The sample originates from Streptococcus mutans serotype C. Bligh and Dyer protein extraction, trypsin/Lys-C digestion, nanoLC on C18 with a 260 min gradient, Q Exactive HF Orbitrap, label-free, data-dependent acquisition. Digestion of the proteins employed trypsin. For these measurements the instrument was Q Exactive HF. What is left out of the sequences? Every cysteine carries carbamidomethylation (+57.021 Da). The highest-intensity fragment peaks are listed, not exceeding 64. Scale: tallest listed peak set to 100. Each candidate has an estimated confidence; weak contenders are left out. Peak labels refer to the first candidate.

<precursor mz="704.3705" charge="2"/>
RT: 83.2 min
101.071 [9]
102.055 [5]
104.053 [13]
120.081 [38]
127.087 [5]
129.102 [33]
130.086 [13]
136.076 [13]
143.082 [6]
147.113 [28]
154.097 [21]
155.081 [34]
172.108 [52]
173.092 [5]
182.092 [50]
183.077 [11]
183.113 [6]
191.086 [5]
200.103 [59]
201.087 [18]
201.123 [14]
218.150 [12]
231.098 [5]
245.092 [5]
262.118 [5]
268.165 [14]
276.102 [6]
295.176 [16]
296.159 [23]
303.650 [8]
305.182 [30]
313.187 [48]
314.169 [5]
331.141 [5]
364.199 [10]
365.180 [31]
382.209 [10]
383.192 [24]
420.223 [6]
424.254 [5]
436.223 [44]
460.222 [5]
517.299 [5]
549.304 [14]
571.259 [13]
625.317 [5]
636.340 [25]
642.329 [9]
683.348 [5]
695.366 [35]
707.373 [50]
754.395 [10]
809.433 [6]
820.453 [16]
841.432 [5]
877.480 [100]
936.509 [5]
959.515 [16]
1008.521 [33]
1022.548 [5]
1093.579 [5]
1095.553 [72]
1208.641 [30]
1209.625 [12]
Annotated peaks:
* 147.113 = y1 +K
* 218.150 = y2 +A
* 305.182 = y3 +S
* 436.223 = y4 +M
* 549.304 = y5 +I
* 636.340 = y6 +S
* 707.373 = y7 +A
* 820.453 = y8 +L
* 877.480 = y9 +G
* 1008.521 = y10 +M
* 1095.553 = y11 +S
* 1208.641 = y12 +I
* 200.103 = b2 +QA
* 313.187 = b3 +I
* 129.102 = y1-18
* 130.086 = y1-17
* 201.123 = y2-17
* 182.092 = b2-18
* 183.077 = b2-17
* 295.176 = b3-18
* 296.159 = b3-17
* 382.209 = b4-18
* 383.192 = b4-17
* 571.259 = b6-17
* 683.348 = b7-18
* 754.395 = b8-18
* 841.432 = b9-18
* 101.071 = a1
* 172.108 = a2
* 695.366 = p-18^2+
* 276.102 = internal SMG
* 104.053 = immonium M
ID: QAISMGLASIMSAK 99%
Modifications: none
Chemical formula: C59H106N16O19S2
Theoretical neutral mass: 1406.7262 Da
Error: +0.2 ppm
Cleavages seen: 12 of 13
From protein: Glucosamine-6-phosphate deaminase (nagB, Q8DV70)
Taxon: Streptococcus mutans
Precursor neutral mass: 1406.726 Da